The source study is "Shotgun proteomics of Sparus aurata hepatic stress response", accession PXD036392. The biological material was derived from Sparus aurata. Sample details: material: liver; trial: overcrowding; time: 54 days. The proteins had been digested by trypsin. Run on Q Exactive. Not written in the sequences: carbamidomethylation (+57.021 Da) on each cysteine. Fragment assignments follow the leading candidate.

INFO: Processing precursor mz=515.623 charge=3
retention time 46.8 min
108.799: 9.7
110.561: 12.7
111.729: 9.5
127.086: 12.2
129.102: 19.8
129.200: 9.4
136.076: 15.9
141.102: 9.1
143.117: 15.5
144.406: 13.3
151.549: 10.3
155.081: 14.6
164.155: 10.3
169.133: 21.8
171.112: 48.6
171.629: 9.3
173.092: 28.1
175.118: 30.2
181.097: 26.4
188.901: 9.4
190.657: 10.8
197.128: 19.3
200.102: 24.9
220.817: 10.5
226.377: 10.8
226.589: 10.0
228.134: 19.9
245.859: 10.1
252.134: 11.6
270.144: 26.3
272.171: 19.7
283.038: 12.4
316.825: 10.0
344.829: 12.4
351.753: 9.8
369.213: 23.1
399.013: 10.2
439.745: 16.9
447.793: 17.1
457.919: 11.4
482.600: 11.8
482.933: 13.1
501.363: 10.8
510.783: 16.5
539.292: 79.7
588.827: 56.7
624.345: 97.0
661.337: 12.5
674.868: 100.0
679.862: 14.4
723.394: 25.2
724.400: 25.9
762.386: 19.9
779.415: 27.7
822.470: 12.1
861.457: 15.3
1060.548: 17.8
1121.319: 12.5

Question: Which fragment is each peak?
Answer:
Imm-Y	136.076
internal AV-CO	143.117
internal TA-H2O	155.081
a2	169.133
internal AV	171.112
internal TA	173.092
y1	175.118
b2	197.128
internal GAA	200.102
internal AVG	228.134
internal PTA-H2O	252.134
internal PTA	270.144
y2	272.171
b4	369.213
y7^2+	439.745
y14^3+	482.600
y14^3+ 13C	482.933
y9^2+	510.783
y10^2+	539.292
y11^2+	588.827
y12^2+	624.345
y5-NH3	661.337
y13^2+	674.868
y14^2+	723.394
y6-NH3	762.386
y6	779.415
y7-NH3	861.457
y10-NH3	1060.548

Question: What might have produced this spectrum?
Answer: VPTAVGAAVTYSRPR, probability 99%